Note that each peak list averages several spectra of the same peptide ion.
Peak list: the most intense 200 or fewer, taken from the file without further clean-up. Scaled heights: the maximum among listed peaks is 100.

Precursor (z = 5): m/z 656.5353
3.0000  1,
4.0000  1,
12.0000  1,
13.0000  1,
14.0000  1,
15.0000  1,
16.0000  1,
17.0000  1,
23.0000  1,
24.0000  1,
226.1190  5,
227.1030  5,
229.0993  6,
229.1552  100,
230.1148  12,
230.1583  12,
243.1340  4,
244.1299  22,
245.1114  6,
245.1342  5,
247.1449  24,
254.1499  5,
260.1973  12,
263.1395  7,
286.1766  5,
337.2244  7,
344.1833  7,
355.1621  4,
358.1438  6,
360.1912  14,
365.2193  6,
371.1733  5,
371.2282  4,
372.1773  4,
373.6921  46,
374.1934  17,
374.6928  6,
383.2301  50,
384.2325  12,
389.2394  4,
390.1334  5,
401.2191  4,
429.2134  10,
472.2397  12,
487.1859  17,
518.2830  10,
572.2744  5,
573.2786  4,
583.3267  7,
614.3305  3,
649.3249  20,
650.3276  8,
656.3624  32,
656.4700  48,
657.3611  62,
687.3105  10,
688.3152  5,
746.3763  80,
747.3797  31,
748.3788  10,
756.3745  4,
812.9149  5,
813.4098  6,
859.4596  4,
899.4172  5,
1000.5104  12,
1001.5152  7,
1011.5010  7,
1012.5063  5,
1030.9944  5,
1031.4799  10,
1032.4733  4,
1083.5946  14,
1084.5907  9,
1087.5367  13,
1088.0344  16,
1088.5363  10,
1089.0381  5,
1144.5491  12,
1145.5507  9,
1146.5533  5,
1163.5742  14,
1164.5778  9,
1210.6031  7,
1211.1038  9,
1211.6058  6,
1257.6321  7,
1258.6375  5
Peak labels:
| m/z | ion |
|---|---|
| 260.20 | y2 |
| 389.24 | y3 |
| 518.28 | y4 |
| 649.32 | y5 |
| 746.38 | y6 |
| 373.69 | y6++ |
| 859.46 | y7 |
| 247.14 | b2 |
| 756.37 | b7 |
| 1144.55 | b11 |
| 1257.63 | b12 |
| 1210.60 | b22++ |
| 371.23 | y3-H2O |
| 358.14 | internal PME |
| 372.18 | internal EEL |
| 390.13 | internal MEE |
| 487.19 | internal PMEE |
| 374.19 | y6++ iso1 |
| 374.69 | y6++ iso2 |
| 650.33 | y5 iso1 |
| 747.38 | y6 iso1 |
| 748.38 | y6 iso2 |
| 1145.55 | b11 iso1 |
| 1146.55 | b11 iso2 |
| 1211.10 | b22++ iso1 |
| 1211.61 | b22++ iso2 |
| 1258.64 | b12 iso1 |
Hits:
* FVLSN(deam)GHGSMLIYSLLHLTGYDLPMEELK [highly likely, 90%]
Mods: deamidation on N5 | Chemical formula: C150H232N34O44S2 | Calculated monoisotopic mass: 3277.6403 Da | Explained intensity: 36% | Bonds covered: 10 of 28 | Protein match: Transketolase 1 (tktA, P27302) | Order not fixed by the main ion series: F1-V2, L3-H7, G8-L11, Y13-D22, L28-K29

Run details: In terms of species, the sample is from Escherichia coli. The fragmentation method was HCD.